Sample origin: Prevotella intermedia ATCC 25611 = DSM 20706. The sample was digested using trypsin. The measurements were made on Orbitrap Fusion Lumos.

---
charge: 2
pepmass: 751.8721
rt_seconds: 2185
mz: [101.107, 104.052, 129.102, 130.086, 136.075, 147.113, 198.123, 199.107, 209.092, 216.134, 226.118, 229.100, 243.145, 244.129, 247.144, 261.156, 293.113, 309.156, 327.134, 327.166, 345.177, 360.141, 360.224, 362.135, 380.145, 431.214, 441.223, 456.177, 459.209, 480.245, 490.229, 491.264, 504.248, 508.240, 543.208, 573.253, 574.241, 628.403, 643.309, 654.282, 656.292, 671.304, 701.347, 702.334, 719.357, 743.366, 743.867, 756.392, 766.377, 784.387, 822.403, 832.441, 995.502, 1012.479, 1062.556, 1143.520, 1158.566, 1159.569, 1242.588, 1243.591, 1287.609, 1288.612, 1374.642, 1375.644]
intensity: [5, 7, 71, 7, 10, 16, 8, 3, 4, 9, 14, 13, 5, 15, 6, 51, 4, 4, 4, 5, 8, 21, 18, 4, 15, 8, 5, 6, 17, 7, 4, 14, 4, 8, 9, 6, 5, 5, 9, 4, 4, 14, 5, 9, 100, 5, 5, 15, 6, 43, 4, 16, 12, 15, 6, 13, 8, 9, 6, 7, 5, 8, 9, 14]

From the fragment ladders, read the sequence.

For precursor m/z 751.8721 and charge 2+: neutral mass 1501.730 Da.

y series, reading in from the C-terminus, initial value water plus a proton (19.018):
y1 147.113: +128.095 = K
y2 261.156: +114.043 = N
y3 360.224: +99.068 = V
y4 491.264: +131.040 = M
y6 719.357: +228.093 = maybe D + L/I, or E + V, or M + P, or N + N; order not shown
y7 832.441: +113.084 = L/I
y8 995.502: +163.061 = Y
y9 1158.566: +163.064 = Y
y10 1287.609: +129.043 = E
y11 1374.642: +87.033 = S
The whole peptide (MH+) lies 128.09 above the last y ion, matching K

Starting from a proton (1.007), the b series reads from the N-terminus:
b2 216.134: +215.127 = maybe K + S; order not shown
b3 345.177: +129.043 = E
b4 508.240: +163.063 = Y
b5 671.304: +163.064 = Y
b6 784.387: +113.083 = L/I
b8 1012.479: +228.092 = maybe D + L/I, or E + V, or M + P, or N + N; order not shown
b9 1143.520: +131.041 = M
b10 1242.588: +99.068 = V
Last b -> MH+ - H2O (whole peptide): 242.14 = maybe E + L/I, or K + N; order not shown

Partial sequence: KSEYYL[gap 228.092]MVNK. Any L could be I.

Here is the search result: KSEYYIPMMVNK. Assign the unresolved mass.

228.092 Da is PM, whose residues add up to 228.093.
Peptide mass: 1501.731 Da (calculated).

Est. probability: 0.99
Peak identities: 101.107 (a(1)), 104.052 (immonium M), 129.102 (y(1)-H2O), 130.086 (y(1)-NH3), 136.075 (immonium Y), 147.113 (y(1)), 198.123 (b(2)-H2O), 199.107 (b(2)-NH3), 216.134 (b(2)), 229.100 (PM internal), 243.145 (y(2)-H2O), 244.129 (y(2)-NH3), 261.156 (y(2)), 293.113 (EY internal), 327.134 (YY internal), 327.166 (b(3)-H2O), 345.177 (b(3)), 360.141 (PMM internal), 360.224 (y(3)), 362.135 (SEY-H2O internal), 380.145 (SEY internal), 441.223 (b(7) 2+), 456.177 (EYY internal), 459.209 (PMMV internal), 480.245 (a(4)), 490.229 (b(4)-H2O), 491.264 (y(4)), 508.240 (b(4)), 543.208 (SEYY internal), 573.253 (PMMVN internal), 643.309 (a(5)), 654.282 (b(5)-NH3), 671.304 (b(5)), 702.334 (y(6)-NH3), 719.357 (y(6)), 743.366 (precursor-NH3 2+), 743.867 (precursor-NH3 2+ 13C), 756.392 (a(6)), 766.377 (b(6)-H2O), 784.387 (b(6)), 832.441 (y(7)), 995.502 (y(8)), 1012.479 (b(8)), 1143.520 (b(9)), 1158.566 (y(9)), 1159.569 (y(9) 13C), 1242.588 (b(10)), 1243.591 (b(10) 13C), 1287.609 (y(10)), 1288.612 (y(10) 13C), 1374.642 (y(11)), 1375.644 (y(11) 13C)